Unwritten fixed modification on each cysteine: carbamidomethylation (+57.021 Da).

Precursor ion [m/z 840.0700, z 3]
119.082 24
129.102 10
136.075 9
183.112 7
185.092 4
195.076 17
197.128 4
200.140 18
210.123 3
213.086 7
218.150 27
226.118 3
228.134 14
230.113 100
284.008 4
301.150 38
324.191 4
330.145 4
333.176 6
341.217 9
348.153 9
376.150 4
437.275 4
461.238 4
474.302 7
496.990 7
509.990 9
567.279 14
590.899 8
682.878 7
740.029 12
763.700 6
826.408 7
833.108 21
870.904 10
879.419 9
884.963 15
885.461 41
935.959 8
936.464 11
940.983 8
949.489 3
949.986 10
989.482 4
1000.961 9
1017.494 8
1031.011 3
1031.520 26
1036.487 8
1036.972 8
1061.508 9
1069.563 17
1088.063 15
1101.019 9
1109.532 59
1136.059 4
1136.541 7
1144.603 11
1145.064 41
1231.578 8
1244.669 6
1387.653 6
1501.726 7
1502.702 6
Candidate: TQAPSYLQQNGVQNYMKYADAK
Estimated probability: 0.99
Modifications: none
Chemical formula: C110H168N30O36S
Matched intensity: 59%
Protein: Cullin-5 (CUL5, Q93034)
Taxon: Homo sapiens
Observed mass: 2517.188 Da
Residues whose order the peaks leave open: T1-Q2, P4-Y6, G11-V12, Q13-N14, M16-K17, Y18-A19, A21-K22
Matched peaks: 218.150 [y(2)] | 333.176 [y(3)] | 567.279 [y(5)] | 826.408 [y(7)] | 989.482 [y(8)] | 1231.578 [y(10)] | 1387.653 [y(12)] | 1501.726 [y(13)] | 879.419 [y(15)^2] | 935.959 [y(16)^2] | 1109.532 [y(19)^2] | 740.029 [y(19)^3] | 1145.064 [y(20)^2] | 763.700 [y(20)^3] | 230.113 [b(2)] | 301.150 [b(3)] | 1017.494 [b(9)] | 129.102 [y(1)-H2O] | 200.140 [y(2)-H2O] | 870.904 [y(15)-NH3^2] | 1101.019 [y(19)-NH3^2] | 1136.059 [y(20)-H2O^2] | 1136.541 [y(20)-NH3^2] | 213.086 [b(2)-NH3] | 185.092 [internal-PS] | 228.134 [internal-VQ] | 330.145 [internal-PSY-H2O] | 348.153 [internal-PSY] | 461.238 [internal-PSYL] | 136.075 [Y immonium] | 936.464 [y(16)^2+i]

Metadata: Source organism: Homo sapiens. Peptides were produced with trypsin as the protease. Fragmentation was done with HCD.